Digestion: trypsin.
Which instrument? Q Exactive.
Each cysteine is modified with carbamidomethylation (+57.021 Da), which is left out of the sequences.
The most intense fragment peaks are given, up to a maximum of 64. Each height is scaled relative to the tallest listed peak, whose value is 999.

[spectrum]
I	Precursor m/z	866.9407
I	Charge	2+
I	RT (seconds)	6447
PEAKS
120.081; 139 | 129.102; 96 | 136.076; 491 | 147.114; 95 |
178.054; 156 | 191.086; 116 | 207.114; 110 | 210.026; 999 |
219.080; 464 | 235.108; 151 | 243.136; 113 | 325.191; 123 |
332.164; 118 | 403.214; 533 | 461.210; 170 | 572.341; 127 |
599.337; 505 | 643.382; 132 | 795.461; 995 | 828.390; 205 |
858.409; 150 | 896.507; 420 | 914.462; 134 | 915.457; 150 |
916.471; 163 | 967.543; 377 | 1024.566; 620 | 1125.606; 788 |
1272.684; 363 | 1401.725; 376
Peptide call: SMIEFTGATPVPVPMR
Probability correct: 99%
Molecular formula: C77H125N19O22S2
Calculated mass: 1731.8688 Da
Neutral mass: 1731.867 Da
Annotated peaks: imm. F (120.081), a2 (191.086), b2 (219.080), internal IE (243.136), b3 (332.164), y3 (403.214), b4 (461.210), y5 (599.337), y7 (795.461), y8 (896.507), y9 (967.543), y10 (1024.566), y11 (1125.606), y12 (1272.684), y13 (1401.725)